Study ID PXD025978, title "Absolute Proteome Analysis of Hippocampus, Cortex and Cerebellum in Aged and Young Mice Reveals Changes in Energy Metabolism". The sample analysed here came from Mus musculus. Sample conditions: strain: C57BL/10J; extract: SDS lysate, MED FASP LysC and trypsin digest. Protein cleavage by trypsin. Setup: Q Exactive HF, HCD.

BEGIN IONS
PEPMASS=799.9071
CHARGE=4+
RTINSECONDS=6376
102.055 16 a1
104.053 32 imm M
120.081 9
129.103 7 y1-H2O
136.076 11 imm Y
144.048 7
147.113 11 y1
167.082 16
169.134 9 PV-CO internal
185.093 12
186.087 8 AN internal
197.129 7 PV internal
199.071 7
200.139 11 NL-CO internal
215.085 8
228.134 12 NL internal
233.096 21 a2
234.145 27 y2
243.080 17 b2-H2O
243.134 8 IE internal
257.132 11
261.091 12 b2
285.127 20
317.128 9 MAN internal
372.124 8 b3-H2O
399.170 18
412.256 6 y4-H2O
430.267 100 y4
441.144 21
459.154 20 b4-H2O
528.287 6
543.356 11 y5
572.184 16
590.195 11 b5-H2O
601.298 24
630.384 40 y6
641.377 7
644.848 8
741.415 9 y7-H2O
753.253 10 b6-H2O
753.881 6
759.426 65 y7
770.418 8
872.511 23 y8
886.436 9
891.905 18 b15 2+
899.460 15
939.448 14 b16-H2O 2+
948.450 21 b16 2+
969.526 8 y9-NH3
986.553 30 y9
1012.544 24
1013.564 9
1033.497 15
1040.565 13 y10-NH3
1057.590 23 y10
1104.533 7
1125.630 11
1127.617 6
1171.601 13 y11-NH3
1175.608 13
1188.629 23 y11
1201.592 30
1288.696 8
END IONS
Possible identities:
1. EMESMYIEELRASVNLLMANLESLPVSK, 0.90
Modified residues: none | Precursor error: +4.0 ppm | Intensity explained: 66% | Backbone bonds with an ion: 13 of 27 | Organism: Mus musculus | Order not shown by the fragments: E1-M2, E3-N15, P25-V26